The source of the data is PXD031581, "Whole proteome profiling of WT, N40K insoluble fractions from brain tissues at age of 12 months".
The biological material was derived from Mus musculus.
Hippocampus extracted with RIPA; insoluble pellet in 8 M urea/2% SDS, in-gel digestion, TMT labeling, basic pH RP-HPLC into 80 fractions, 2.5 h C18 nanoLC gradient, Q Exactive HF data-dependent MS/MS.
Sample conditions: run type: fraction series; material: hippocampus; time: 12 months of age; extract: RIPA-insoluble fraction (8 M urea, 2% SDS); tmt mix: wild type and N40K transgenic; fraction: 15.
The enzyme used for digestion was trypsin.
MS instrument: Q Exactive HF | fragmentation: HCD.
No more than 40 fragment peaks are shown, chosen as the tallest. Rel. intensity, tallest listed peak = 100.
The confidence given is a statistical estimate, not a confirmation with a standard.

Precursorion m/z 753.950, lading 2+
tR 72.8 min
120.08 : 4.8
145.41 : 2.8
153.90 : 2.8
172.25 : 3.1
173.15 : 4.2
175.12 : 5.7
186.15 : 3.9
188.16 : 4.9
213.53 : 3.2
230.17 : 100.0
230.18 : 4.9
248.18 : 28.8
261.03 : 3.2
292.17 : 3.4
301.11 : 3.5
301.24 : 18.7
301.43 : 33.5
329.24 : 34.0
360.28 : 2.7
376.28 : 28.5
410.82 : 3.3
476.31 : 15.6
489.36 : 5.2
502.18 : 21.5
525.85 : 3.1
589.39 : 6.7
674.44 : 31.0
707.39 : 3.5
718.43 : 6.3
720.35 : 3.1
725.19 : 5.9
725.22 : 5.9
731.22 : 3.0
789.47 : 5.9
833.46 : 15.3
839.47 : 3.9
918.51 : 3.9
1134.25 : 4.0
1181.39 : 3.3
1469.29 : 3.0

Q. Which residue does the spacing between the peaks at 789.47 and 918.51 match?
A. It works out to 129.04, which fits glutamate (E) (residue mass 129.04).

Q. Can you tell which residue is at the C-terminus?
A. Lysine (K).

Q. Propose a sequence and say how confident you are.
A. [TMT6plex]-VFLEN[Deamidated]GQIK[TMT6plex] 99%

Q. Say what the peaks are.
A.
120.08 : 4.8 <imm. F>
145.41 : 2.8 <?>
153.90 : 2.8 <?>
172.25 : 3.1 <?>
173.15 : 4.2 <?>
175.12 : 5.7 <?>
186.15 : 3.9 <?>
188.16 : 4.9 <?>
213.53 : 3.2 <?>
230.17 : 100.0 <tag ion>
230.18 : 4.9 <?>
248.18 : 28.8 <?>
261.03 : 3.2 <?>
292.17 : 3.4 <?>
301.11 : 3.5 <internal-N[Deamidated]GQ>
301.24 : 18.7 <a1>
301.43 : 33.5 <?>
329.24 : 34.0 <b1>
360.28 : 2.7 <?>
376.28 : 28.5 <y1>
410.82 : 3.3 <?>
476.31 : 15.6 <b2>
489.36 : 5.2 <y2>
502.18 : 21.5 <?>
525.85 : 3.1 <?>
589.39 : 6.7 <b3>
674.44 : 31.0 <y4>
707.39 : 3.5 <?>
718.43 : 6.3 <b4>
720.35 : 3.1 <?>
725.19 : 5.9 <?>
725.22 : 5.9 <?>
731.22 : 3.0 <?>
789.47 : 5.9 <y5>
833.46 : 15.3 <b5>
839.47 : 3.9 <?>
918.51 : 3.9 <y6>
1134.25 : 4.0 <?>
1181.39 : 3.3 <?>
1469.29 : 3.0 <?>

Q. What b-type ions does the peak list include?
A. b1, b2, b3, b4 and b5.